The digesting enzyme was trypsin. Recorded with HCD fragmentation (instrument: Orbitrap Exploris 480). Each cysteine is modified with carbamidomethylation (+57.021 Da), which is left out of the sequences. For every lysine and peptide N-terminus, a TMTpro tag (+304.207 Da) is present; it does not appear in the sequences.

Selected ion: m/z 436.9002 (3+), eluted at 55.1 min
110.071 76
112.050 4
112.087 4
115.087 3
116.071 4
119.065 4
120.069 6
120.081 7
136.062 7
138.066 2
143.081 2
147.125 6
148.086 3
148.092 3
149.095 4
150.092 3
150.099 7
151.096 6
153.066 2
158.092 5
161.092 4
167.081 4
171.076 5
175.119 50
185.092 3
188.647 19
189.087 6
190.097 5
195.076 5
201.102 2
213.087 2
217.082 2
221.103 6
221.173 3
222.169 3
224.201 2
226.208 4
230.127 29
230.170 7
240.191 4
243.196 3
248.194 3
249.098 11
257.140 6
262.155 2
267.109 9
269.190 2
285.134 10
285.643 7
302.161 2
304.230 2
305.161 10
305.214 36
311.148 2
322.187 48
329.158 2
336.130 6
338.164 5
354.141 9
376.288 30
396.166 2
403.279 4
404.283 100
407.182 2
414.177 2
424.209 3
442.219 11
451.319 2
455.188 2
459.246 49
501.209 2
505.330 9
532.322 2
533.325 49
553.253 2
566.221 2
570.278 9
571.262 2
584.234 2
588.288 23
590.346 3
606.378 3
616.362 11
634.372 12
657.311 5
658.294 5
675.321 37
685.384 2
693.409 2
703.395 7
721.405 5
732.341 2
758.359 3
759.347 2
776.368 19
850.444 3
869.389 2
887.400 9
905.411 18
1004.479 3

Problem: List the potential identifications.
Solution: VETSEHFR
Conf.: secure, 99%
Close rivals: none found

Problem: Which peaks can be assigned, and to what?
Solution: imm(H) at 110.071, imm(R-NH3) at 112.087, imm(F) at 120.081, y1-NH3 at 158.092, TS-CO internal at 161.092, TS-H2O internal at 171.076, y1 at 175.119, TS internal at 189.087, SE internal at 217.082, y3²⁺ at 230.127, EH-H2O internal at 249.098, HF-CO internal at 257.140, EH internal at 267.109, HF internal at 285.134, y4-H2O²⁺ at 285.643, y2-NH3 at 305.161, whole tag at 305.214, y2 at 322.187, y5-H2O²⁺ at 329.158, SEH-H2O internal at 336.130, y5²⁺ at 338.164, SEH internal at 354.141, a1 at 376.288, EHF-H2O internal at 396.166, b1 at 404.283, EHF internal at 414.177, y3-NH3 at 442.219, TSEH internal at 455.188, y3 at 459.246, SEHF internal at 501.209, a2 at 505.330, b2 at 533.325, y4-H2O at 570.278, y4-NH3 at 571.262, y4 at 588.288, a3 at 606.378, b3-H2O at 616.362, b3 at 634.372, y5-H2O at 657.311, y5-NH3 at 658.294, y5 at 675.321, a4 at 693.409, b4-H2O at 703.395, b4 at 721.405, y6-H2O at 758.359, y6-NH3 at 759.347, y6 at 776.368, b5 at 850.444, y7-H2O at 887.400, y7 at 905.411

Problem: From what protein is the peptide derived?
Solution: Lamina-associated polypeptide 2, isoforms beta/gamma (TMPO, P42167), residues 262 to 269.

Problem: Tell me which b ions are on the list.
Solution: b1, b2, b3, b4 and b5.

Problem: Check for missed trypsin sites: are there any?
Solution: The peptide contains none.

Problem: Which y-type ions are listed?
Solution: y1, y2, y3, y4, y5, y6 and y7.